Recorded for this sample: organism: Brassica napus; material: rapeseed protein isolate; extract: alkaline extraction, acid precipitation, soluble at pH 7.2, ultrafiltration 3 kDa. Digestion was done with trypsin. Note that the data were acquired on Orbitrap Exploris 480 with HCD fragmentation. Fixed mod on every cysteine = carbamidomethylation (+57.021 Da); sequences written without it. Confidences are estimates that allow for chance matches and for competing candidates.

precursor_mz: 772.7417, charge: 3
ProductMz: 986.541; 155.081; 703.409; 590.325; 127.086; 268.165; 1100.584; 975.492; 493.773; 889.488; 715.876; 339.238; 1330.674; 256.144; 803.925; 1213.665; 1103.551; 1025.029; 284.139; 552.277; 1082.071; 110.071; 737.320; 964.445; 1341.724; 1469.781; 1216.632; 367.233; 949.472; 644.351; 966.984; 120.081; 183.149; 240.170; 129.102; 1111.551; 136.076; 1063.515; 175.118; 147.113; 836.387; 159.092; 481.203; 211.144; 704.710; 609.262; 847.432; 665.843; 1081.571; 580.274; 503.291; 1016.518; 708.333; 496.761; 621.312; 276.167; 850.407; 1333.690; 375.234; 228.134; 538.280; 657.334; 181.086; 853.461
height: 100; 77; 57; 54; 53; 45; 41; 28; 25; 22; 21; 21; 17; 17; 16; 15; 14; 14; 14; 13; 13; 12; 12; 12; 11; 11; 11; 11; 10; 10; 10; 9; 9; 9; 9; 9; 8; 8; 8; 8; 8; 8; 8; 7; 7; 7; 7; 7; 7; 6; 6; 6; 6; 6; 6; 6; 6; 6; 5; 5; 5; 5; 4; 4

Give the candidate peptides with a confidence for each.
GPLVDEVHQQINPWISQVTR (99%)

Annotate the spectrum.
ion	m/z
y8+	986.541
b2+	155.081
y6+	703.409
y5+	590.325
a2+	127.086
b3+	268.165
y9+	1100.584
b9+	975.492
y8++	493.773
y7+	889.488
a4+	339.238
b12+	1330.674
int(PW-CO)	256.144
y13++	803.925
y10+	1213.665
b10+	1103.551
y17++	1025.029
int(PW)	284.139
b10++	552.277
y18++ iso1	1082.071
immonium H	110.071
y11+	1341.724
y12+	1469.781
b11+	1216.632
b4+	367.233
y16-NH3++	966.984
int(PL-CO)	183.149
a3+	240.170
y1+	175.118
immonium W	159.092
int(DEVH)	481.203
int(PL)	211.144
b8+	847.432
b12++	665.843
y18++	1081.571
y4+	503.291
y17-NH3++	1016.518
y2+	276.167
y3+	375.234
int(IN)	228.134
b12-NH3++	657.334
y14++	853.461

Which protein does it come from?
Alpha-mannosidase (HID58_008604, A0ABQ8DQ50, Brassica napus), residues 699 to 718 (other genes whose proteins hold it: 3).

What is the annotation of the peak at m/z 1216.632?
At m/z 1216.632 the ion is b11+, which denotes the first 11 residues (GPLVDEVHQQI), charge 1+.

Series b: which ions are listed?
b2, b3, b4, b8, b9, b10, b11 and b12.

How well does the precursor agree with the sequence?
The calculated m/z is 772.7414, so the error is +0.4 ppm.